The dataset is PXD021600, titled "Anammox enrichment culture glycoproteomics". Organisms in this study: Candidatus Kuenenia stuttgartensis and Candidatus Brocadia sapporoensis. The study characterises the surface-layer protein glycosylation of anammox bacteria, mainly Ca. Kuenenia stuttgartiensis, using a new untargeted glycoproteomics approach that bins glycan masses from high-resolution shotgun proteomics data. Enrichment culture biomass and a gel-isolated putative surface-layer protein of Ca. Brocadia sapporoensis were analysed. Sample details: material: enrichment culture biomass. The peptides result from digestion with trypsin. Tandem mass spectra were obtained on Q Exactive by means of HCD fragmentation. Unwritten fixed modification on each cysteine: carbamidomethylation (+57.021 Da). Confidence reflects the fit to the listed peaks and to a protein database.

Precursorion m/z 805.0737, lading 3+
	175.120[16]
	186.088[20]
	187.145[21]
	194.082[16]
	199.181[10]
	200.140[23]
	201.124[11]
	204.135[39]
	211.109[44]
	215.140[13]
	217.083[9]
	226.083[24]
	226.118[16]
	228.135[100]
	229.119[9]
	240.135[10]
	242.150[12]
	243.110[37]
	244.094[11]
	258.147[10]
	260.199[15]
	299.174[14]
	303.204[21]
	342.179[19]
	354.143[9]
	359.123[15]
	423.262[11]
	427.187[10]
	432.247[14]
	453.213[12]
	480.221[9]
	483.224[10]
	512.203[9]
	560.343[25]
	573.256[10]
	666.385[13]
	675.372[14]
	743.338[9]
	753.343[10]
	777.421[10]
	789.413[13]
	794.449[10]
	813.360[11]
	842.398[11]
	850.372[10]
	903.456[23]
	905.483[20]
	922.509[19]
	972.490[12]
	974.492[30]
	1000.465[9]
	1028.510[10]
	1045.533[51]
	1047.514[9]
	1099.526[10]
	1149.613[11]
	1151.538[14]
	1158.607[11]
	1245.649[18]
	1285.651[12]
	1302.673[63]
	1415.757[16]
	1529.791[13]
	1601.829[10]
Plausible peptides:
* VQNQN(+0.98)DIANIGSIAANNDKEVGK (confidence 0.55)
* VQNQNDIAN(+0.98)IGSIAANNDKEVGK (confidence 0.35)
Observed mass: 2412.199 Da
Explained peaks for the leading candidate:
m/z 186.088: int. AN
m/z 200.140: a2
m/z 201.124: int. SI
m/z 204.135: y2
m/z 211.109: b2-NH3
m/z 228.135: b2
m/z 229.119: int. DI
m/z 240.135: int. KE-H2O
m/z 243.110: int. QN
m/z 244.094: int. QN(+0.98)
m/z 258.147: int. KE
m/z 299.174: int. IAN
m/z 303.204: y3
m/z 342.179: b3
m/z 359.123: int. QN(+0.98)D
m/z 432.247: y4
m/z 453.213: b4-NH3
m/z 560.343: y5
m/z 675.372: y6
m/z 789.413: y7
m/z 903.456: y8
m/z 972.490: y19(2+)
m/z 974.492: y9
m/z 1028.510: y10-NH3
m/z 1045.533: y10
m/z 1151.538: b11-NH3
m/z 1158.607: y11
m/z 1245.649: y12
m/z 1285.651: y13-NH3
m/z 1302.673: y13
m/z 1415.757: y14
m/z 1529.791: y15